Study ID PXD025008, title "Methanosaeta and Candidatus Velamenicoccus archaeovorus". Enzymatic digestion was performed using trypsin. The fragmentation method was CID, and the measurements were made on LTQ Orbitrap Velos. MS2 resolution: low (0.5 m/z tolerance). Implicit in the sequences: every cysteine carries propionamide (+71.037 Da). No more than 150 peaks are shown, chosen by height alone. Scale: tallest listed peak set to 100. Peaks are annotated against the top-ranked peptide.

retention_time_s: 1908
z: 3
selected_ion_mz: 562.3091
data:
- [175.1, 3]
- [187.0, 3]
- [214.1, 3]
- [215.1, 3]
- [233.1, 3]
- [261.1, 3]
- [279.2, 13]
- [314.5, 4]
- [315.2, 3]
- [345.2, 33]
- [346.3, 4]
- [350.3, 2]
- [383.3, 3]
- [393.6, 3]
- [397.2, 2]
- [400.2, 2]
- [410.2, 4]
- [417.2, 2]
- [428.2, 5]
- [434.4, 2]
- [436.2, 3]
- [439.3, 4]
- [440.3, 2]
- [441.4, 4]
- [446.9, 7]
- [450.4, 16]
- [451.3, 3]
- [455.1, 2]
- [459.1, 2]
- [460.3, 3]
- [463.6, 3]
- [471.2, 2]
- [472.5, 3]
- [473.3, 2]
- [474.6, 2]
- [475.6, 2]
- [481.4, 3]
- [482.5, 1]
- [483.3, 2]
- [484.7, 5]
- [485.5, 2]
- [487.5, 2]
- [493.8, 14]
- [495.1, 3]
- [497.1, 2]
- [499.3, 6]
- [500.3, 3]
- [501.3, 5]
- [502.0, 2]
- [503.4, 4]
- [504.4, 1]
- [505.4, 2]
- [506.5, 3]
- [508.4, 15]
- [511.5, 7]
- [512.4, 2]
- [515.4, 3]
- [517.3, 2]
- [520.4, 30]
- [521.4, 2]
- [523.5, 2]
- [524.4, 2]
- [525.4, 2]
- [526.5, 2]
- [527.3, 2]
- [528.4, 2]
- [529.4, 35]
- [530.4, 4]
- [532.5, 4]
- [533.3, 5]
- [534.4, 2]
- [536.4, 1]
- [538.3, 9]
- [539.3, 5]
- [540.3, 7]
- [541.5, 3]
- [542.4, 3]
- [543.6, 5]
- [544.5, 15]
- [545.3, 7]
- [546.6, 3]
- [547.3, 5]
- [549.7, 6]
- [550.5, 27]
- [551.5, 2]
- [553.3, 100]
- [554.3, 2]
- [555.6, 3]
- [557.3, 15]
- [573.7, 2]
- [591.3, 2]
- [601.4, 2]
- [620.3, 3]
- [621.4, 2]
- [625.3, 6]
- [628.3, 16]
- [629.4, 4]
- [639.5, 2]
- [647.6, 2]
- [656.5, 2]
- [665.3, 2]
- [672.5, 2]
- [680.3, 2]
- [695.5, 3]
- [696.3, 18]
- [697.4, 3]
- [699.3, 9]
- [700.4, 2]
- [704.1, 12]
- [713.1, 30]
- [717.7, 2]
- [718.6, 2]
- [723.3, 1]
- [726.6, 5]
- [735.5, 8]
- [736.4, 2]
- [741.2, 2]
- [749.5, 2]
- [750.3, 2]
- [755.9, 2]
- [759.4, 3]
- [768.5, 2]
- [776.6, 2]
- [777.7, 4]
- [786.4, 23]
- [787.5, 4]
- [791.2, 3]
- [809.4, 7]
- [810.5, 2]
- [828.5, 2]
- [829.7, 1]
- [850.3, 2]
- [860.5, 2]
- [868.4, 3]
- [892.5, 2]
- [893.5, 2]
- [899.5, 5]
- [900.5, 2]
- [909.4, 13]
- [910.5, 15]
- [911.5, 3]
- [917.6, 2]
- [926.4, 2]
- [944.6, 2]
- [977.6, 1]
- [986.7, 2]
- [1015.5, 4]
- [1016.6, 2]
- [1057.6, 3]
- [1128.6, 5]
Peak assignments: 175.1 (y_1), 345.2 (y_3), 460.3 (y_4), 557.3 (y_5), 279.2 (y_5 2+), 628.3 (y_6), 699.3 (y_7), 713.1 (y_14 2+), 261.1 (b_2), 899.5 (b_8), 450.4 (b_8 2+), 493.8 (b_9 2+), 1057.6 (b_10), 529.4 (b_10 2+), 1128.6 (b_11), 704.1 (y_14-H2O 2+), 520.4 (b_10-H2O 2+), 786.4 (y_8 or y_15 2+), 629.4 (y_6 M+1), 700.4 (y_7 M+1), 900.5 (b_8 M+1)
Match: IFIRPNSASAAPDAVR 99%
Calculated monoisotopic mass: 1683.9057 Da
Precursor error: -0.1 ppm
Explained intensity: 33%
Bonds covered: 8 of 15
Order not shown by the fragments: I1-F2, I3-A8, A14-V15